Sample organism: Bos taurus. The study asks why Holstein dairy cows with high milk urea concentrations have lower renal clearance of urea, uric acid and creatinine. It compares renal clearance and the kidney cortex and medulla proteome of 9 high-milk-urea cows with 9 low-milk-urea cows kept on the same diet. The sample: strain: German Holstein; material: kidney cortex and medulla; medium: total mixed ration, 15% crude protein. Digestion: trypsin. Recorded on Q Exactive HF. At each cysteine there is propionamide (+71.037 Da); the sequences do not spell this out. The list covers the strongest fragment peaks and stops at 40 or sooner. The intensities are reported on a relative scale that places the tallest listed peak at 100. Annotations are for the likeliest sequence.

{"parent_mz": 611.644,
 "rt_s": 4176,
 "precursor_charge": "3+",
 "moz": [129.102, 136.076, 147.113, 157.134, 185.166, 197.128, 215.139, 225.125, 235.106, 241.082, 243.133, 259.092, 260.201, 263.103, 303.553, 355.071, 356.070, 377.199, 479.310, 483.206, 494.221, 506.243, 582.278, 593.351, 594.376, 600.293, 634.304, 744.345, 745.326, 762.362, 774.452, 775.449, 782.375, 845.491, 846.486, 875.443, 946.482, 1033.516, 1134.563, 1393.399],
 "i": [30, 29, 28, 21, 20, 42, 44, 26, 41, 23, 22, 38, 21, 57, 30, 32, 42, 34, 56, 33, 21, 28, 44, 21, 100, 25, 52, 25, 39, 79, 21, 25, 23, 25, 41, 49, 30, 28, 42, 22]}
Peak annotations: 129.102 y1-H2O, 147.113 y1, 215.139 a2, 225.125 b2-H2O, 241.082 int. EE-H2O, 243.133 b2, 259.092 int. EE, 377.199 y3, 483.206 b4-H2O, 506.243 y4, 582.278 b5-H2O, 600.293 b5, 634.304 y5, 744.345 y6-H2O, 745.326 y6-NH3, 762.362 y6, 875.443 y7, 946.482 y8, 1033.516 y9, 1134.563 y10
Sequence: ELEEVVTSALQQETEK
Probability: 0.99
Runners-up: none
Chemical formula: C77H129N19O32
Matched intensity: 51%
Bond coverage: 11 of 15
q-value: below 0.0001
Protein match: Microtubule actin crosslinking factor 1 (MACF1, A0AAA9T0L5)